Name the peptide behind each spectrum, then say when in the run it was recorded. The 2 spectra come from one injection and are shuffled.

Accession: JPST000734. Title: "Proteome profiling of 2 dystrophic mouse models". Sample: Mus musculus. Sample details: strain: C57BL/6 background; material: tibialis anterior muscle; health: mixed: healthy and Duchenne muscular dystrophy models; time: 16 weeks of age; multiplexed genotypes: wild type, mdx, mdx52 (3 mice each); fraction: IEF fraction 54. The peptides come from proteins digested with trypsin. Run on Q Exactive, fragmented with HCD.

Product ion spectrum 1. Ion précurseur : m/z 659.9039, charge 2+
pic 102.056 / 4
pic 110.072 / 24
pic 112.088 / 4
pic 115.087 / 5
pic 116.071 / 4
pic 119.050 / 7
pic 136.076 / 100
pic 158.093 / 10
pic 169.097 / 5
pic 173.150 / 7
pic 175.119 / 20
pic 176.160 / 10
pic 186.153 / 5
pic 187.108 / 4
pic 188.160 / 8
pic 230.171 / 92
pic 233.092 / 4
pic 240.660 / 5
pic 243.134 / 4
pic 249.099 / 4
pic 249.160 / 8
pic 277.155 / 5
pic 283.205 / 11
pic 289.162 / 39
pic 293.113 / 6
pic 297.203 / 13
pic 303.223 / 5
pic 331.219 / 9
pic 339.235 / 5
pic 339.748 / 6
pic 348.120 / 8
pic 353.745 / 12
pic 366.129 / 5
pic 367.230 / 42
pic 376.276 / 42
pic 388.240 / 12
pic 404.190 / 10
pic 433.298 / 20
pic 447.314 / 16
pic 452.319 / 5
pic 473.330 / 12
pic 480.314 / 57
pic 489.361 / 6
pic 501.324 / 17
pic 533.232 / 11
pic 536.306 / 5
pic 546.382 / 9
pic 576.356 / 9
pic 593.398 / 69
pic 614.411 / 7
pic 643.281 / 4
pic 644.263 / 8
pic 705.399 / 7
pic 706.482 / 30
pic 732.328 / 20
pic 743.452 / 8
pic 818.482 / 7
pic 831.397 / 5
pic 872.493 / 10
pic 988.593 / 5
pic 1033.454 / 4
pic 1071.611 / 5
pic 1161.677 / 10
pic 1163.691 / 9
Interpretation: [+229.1629]-TGILQ[+0.9840]EAK[+229.1629]
Estimated confidence: secure, 99%
Peaks accounted for: 376.276 -> y1, 447.314 -> y2, 576.356 -> y3, 705.399 -> y4, 818.482 -> y5, 988.593 -> y7, 331.219 -> b1, 388.240 -> b2, 501.324 -> b3, 614.411 -> b4, 743.452 -> b5, 872.493 -> b6, 303.223 -> a1, 473.330 -> a3, 102.056 -> Imm-E, 230.171 -> whole tag
Eluted at 39.2 min

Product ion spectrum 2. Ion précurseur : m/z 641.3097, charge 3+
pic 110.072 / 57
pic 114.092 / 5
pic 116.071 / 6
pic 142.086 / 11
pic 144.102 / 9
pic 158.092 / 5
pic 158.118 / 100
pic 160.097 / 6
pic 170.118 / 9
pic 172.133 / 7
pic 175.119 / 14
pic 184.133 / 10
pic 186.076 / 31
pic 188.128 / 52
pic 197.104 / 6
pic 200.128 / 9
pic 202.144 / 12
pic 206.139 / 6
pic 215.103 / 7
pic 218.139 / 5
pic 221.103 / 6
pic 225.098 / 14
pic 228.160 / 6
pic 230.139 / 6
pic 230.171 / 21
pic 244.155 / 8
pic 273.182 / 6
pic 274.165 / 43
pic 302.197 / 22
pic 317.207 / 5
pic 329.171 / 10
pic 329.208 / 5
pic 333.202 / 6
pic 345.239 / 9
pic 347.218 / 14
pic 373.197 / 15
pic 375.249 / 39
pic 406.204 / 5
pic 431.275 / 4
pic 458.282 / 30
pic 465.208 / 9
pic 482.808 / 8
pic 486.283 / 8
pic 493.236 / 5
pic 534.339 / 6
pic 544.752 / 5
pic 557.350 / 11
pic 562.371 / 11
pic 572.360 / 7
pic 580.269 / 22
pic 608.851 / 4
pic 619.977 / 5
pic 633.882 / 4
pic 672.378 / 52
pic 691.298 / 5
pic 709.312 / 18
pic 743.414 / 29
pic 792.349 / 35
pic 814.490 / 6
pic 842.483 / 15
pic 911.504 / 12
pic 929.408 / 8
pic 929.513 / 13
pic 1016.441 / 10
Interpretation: [+229.1629]-K[+100.0160]VDAVSHM[+15.9949]ESSGSSR
Estimated confidence: probable, 85%
Peaks accounted for: 175.119 -> y1, 406.204 -> y4, 493.236 -> y5, 580.269 -> y6, 709.312 -> y7, 458.282 -> b1, 557.350 -> b2, 672.378 -> b3, 743.414 -> b4, 842.483 -> b5, 929.513 -> b6, 158.092 -> y1-NH3, 691.298 -> y7-H2O, 792.349 -> y8-CH4SO, 929.408 -> y9-CH4SO, 1016.441 -> y10-CH4SO, 911.504 -> b6-H2O, 814.490 -> a5, 619.977 -> prec-CH4SO³⁺, 110.072 -> Imm-H, 230.171 -> whole tag
Eluted at 20.7 min